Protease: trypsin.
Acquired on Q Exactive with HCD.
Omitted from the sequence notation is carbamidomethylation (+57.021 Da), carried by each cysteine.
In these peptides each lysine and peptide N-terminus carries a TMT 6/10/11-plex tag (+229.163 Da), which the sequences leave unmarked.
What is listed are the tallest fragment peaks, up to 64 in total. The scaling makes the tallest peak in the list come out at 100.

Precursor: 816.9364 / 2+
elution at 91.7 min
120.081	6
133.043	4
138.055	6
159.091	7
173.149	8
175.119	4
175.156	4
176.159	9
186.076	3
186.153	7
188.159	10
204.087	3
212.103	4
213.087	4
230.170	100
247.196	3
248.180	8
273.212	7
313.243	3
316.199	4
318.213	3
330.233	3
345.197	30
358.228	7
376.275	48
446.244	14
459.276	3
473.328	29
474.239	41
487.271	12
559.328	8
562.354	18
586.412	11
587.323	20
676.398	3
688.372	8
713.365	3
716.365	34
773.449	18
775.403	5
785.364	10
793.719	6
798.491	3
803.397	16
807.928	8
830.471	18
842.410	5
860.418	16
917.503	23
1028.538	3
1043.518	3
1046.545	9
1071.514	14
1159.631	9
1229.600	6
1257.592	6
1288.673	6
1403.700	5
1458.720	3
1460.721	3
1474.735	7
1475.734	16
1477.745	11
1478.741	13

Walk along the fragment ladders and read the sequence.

Precursor (2+) at m/z 816.9364: neutral mass 1631.858 Da.

y ions, from the C-terminus, starting at water plus a proton (19.018):
y1 376.275: +357.257 = K(+229.16)
y2 562.354: +186.079 = W
y3 676.398: +114.044 = N
y4 773.449: +97.051 = P
y5 830.471: +57.022 = G
y6 917.503: +87.032 = S
y7 1046.545: +129.042 = E
y8 1159.631: +113.086 = L/I
y9 1288.673: +129.042 = E
MH+ exceeds the last y ion by 344.19, corresponding to D with the terminal +229.16

b series read N-terminus first; origin at a proton (1.007):
b1 345.197: +344.190 = D with the terminal +229.16
b2 474.239: +129.042 = E
b3 587.323: +113.084 = L/I
b4 716.365: +129.042 = E
b5 803.397: +87.032 = S
b6 860.418: +57.021 = G
b8 1071.514: +211.096 = a gap that may be N + P (this step gives no order)
b9 1257.592: +186.078 = W
From the last b ion to the whole peptide (MH+ - H2O): 357.26 = K(+229.16)

The matched peptide reads DELESGPNWK and has a calculated mass of 1631.856 Da. The steps do not tell L from I, so the letters chosen there are not shown by the ladders.

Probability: 0.99
Annotation:
- 376.275: y1 +K
- 562.354: y2 +W
- 676.398: y3 +N
- 773.449: y4 +P
- 830.471: y5 +G
- 917.503: y6 +S
- 1046.545: y7 +E
- 1159.631: y8 +L
- 1288.673: y9 +E
- 345.197: b1 +D
- 474.239: b2 +E
- 587.323: b3 +L
- 716.365: b4 +E
- 803.397: b5 +S
- 860.418: b6 +G
- 1071.514: b8 +PN
- 1257.592: b9 +W
- 1028.538: y7-H2O
- 842.410: b6-H2O
- 446.244: a2
- 559.328: a3
- 688.372: a4
- 775.403: a5
- 1043.518: a8
- 1229.600: a9
- 807.928: precursor-H2O^2
- 212.103: internal-PN
- 159.091: immonium W
- 230.170: whole tag